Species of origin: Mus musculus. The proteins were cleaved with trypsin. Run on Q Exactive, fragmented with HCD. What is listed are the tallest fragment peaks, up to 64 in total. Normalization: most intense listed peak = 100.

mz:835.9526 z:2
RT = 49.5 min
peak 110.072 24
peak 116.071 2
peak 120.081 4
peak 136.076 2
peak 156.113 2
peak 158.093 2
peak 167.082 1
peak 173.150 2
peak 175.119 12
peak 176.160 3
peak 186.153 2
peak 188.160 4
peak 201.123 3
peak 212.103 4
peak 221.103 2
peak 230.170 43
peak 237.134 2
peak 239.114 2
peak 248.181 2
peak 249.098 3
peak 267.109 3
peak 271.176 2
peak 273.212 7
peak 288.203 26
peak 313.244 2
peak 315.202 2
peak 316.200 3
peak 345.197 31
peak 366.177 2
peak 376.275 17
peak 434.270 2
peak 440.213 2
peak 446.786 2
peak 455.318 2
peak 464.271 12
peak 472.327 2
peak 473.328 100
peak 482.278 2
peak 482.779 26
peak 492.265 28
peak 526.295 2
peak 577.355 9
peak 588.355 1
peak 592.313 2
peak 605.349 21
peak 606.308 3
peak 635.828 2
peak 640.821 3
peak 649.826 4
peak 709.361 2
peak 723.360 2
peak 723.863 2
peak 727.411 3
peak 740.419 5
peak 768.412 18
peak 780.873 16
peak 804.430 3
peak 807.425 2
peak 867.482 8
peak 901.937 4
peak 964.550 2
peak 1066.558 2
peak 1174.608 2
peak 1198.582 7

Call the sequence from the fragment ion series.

The neutral mass of the precursor (m/z 835.9526, 2+) is 1669.891 Da.

y-ion series, C-terminus onward, starting at 19.018 (water plus a proton):
y1 376.275: +357.257 = K(+229.16)
y2 473.328: +97.053 = P
y3 588.355: +115.027 = D
y5 804.430: +216.075 = possibly D + T, or E + S (order not shown)
y7 1066.558: +262.128 = possibly V + Y (order not shown)
From the last y ion up to MH+: 604.34 = a gap, left open

We read the b series from the N-terminus, starting from a proton (1.007):
b1 345.197: +344.190 = D with the terminal +229.16
b2 492.265: +147.068 = F
b3 605.349: +113.084 = L/I
b4 768.412: +163.063 = Y
b5 867.482: +99.070 = V
b? 1198.582: +331.100 = a gap, left open
MH+ minus water minus the last b ion: 454.31 = possibly K(+229.16) + P (order not shown)

Together the steps give (+229.16)-DFLYV[216.075 Da]DPK(+229.16), with each open stretch written as its mass. Read L as L or I.

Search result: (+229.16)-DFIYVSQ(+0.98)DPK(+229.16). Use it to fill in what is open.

216.075 Da is SQ(+0.98), whose residues add up to 216.075.
The peptide's calculated mass is 1669.897 Da.

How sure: confident, 98%
Marked peaks: 376.28 [y1+] | 473.33 [y2+] | 588.36 [y3+] | 804.43 [y5+] | 1066.56 [y7+] | 345.20 [b1+] | 492.27 [b2+] | 605.35 [b3+] | 768.41 [b4+] | 867.48 [b5+] | 1198.58 [b8+] | 455.32 [y2-H2O+] | 464.27 [a2+] | 577.36 [a3+] | 740.42 [a4+] | 120.08 [F immonium] | 136.08 [Y immonium] | 230.17 [intact tag]